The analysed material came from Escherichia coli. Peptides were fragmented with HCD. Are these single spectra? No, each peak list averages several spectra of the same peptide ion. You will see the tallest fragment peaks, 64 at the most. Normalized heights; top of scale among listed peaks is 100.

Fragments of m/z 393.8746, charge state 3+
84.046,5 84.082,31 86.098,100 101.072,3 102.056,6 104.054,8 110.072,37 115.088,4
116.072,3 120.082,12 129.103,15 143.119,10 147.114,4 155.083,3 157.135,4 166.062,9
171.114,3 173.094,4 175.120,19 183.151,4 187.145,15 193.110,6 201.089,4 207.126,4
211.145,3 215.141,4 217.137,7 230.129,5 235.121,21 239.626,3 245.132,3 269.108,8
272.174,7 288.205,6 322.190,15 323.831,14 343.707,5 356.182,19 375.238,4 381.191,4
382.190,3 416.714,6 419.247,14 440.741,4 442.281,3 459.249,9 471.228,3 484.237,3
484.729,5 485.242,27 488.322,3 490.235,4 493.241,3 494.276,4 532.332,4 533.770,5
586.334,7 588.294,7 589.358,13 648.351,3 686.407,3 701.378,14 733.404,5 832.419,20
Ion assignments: y1 +R = 175.12, y2 +F = 322.19, y3 +H = 459.25, y3^2+ = 230.13, y4 +E = 588.29, y5 +L = 701.38, y6 +M = 832.42, y6^2+ = 416.71, y7^2+ +H = 485.24, y7^3+ = 323.83, y8^2+ +P = 533.77, y8^3+ = 356.18, b2 +IP = 211.15, a2 = 183.15, internal PH-28 = 207.13, internal ML-28 = 217.14, internal PH = 235.12, internal ML = 245.13, internal HM = 269.11, internal HML = 382.19, imm. E-18 = 84.05, imm. L/I = 86.10, imm. E = 102.06, imm. M = 104.05, imm. H = 110.07, imm. F = 120.08
Hits:
* IPHMLEHFR (confidence 99%)
Formula: C54H82N16O12S | Protein match: Phosphate acetyltransferase (pta, P0A9M8) | Location: 264-272 | Species: Escherichia coli